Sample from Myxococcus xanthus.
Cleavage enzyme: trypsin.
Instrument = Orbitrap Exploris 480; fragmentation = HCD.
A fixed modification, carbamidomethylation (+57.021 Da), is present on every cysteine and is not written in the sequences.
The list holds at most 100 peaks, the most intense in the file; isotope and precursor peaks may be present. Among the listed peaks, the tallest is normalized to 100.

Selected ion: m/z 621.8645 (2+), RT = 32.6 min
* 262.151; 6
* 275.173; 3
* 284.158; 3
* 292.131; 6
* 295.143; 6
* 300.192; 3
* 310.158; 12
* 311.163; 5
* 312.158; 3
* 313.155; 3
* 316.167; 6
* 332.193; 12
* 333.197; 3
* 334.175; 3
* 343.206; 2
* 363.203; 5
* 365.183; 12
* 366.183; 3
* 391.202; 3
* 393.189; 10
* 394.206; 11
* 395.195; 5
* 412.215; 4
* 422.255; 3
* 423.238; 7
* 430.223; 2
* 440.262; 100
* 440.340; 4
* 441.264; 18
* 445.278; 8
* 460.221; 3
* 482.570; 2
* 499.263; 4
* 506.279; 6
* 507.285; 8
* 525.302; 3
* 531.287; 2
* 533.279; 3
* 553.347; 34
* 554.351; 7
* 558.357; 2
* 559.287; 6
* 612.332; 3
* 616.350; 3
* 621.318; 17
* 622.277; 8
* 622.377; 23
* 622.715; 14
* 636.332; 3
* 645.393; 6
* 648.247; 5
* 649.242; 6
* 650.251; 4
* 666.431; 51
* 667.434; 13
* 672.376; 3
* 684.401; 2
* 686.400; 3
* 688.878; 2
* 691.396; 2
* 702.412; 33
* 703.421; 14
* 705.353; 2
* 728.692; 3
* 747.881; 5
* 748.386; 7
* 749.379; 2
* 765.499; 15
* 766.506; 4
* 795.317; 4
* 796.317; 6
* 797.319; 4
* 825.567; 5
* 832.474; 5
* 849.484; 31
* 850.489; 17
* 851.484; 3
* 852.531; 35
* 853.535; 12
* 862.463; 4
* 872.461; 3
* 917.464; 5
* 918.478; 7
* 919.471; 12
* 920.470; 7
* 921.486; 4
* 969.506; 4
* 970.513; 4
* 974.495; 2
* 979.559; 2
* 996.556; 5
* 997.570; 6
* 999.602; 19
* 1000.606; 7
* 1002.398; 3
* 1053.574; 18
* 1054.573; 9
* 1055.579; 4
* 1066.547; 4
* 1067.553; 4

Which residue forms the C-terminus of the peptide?
R, arginine.

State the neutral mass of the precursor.
Take the m/z, subtract 1.00728, multiply what remains by 2, and you get 1241.714 Da.

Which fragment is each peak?
343.206  y3
440.262  y4
553.347  y5
666.431  y6
765.499  y7
852.531  y8
999.602  y9
391.202  b4
997.570  b10
423.238  y4-NH3
460.221  b5-H2O
559.287  b6-H2O
672.376  b7-H2O
979.559  b10-H2O
363.203  a4
300.192  SVL internal
316.167  SVF-H2O internal
334.175  SVF internal
441.264  y4 isotope
554.351  y5 isotope
667.434  y6 isotope
766.506  y7 isotope
853.535  y8 isotope
1000.606  y9 isotope

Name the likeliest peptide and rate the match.
GSVFSVLLPPAR (99%)
Probably co-isolated: TSGFFGSLLGAGK, charge 2, m/z 621.33; its peaks: y3 275.173, y4 332.193, y5 445.278, y7 645.393, y8 702.412, y9 849.484, y10 996.556, y11 1053.574